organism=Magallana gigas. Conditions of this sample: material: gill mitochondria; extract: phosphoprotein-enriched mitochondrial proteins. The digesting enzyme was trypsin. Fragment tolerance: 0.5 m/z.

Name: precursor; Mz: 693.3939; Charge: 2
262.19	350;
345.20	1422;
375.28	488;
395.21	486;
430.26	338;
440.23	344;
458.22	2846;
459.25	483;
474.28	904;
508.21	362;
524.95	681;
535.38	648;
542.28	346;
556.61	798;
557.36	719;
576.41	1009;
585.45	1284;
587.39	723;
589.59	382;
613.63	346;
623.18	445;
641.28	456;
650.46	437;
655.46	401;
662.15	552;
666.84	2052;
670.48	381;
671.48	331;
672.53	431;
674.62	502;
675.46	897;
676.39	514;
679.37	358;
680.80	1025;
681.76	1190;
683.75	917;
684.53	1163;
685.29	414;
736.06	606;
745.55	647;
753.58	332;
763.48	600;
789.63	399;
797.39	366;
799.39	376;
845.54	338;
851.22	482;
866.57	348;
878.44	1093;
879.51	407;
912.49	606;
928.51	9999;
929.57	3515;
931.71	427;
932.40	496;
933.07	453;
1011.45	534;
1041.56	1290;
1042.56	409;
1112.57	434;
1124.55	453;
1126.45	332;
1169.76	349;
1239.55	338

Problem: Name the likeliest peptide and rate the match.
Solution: SEQLPMLLVISR (prob. 99%)

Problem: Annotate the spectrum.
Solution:
928.51  y8
929.57  y8+i
458.22  b4
345.20  b3
1041.56  y9
585.45  y10^2
684.53  p-18^2
576.41  y10-18^2
474.28  y4
587.39  y5
912.49  b8
1011.45  b9
375.28  y3
459.25  b4+i
1124.55  b10
1042.56  y9+i
799.39  b7
262.19  y2
1169.76  y10
440.23  b4-18
430.26  a4

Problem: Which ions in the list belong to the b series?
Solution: b3, b4, b7, b8, b9 and b10.

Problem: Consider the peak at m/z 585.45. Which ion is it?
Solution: The ion y10^2 gives the peak at m/z 585.45; it corresponds to the last 10 residues (QLPMLLVISR), charge 2+.

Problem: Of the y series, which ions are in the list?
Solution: y2, y3, y4, y5, y8, y9 and y10.